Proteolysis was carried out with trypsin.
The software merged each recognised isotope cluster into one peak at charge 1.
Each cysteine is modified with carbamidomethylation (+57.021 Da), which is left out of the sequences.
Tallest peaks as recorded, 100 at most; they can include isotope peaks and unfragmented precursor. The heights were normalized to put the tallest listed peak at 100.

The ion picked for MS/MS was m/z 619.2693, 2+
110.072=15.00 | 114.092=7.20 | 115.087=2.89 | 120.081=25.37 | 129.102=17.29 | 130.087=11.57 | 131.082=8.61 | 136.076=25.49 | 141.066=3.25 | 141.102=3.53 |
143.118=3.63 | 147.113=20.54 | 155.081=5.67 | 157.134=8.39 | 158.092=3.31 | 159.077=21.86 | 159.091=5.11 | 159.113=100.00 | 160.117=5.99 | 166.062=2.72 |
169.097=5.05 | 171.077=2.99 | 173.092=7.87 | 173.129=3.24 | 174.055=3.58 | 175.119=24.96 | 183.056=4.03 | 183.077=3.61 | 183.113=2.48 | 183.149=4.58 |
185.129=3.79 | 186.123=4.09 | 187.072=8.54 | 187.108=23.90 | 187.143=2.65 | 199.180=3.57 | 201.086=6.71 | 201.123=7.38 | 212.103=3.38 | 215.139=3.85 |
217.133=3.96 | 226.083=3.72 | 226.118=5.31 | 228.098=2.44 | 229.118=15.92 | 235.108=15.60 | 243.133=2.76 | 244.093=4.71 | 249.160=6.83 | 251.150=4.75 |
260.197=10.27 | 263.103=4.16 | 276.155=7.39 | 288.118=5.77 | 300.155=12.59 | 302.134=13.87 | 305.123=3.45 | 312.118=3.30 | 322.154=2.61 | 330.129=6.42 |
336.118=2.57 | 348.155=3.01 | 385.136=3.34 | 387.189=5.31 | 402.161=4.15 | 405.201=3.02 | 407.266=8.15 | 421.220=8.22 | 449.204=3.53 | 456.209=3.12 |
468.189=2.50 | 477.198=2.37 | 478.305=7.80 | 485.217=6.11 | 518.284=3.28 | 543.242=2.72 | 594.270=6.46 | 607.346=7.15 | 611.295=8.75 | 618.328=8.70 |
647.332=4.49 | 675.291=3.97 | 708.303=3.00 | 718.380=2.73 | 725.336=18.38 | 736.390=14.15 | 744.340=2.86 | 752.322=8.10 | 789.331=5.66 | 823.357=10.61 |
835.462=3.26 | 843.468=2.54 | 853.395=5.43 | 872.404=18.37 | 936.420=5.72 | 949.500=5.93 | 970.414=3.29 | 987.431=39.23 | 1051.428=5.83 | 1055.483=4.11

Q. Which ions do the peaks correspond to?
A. 120.081 immonium F | 136.076 immonium Y | 158.092 y1-NH3 | 159.091 immonium W | 159.113 a2 | 160.117 a2 isotope | 169.097 b2-H2O | 175.119 y1 | 187.108 b2 | 302.134 b3 | 322.154 y2 | 421.220 y3-CH4SO | 449.204 b4 | 468.189 y3-NH3 | 485.217 y3 | 611.295 y4-CH4SO | 675.291 y4 | 725.336 y5-CH4SO | 789.331 y5 | 872.404 y6-CH4SO | 987.431 y7-CH4SO | 1051.428 y7

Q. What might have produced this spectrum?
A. {"SVDFNW[Trp->Kynurenin]YM[Oxidation]R": 0.90}

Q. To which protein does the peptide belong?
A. SFRICE_000263 (SFRICE_000263, A0A2H1W784, Spodoptera frugiperda), residues 758 to 766.

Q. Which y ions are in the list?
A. y1, y2, y3, y4, y5 and y7.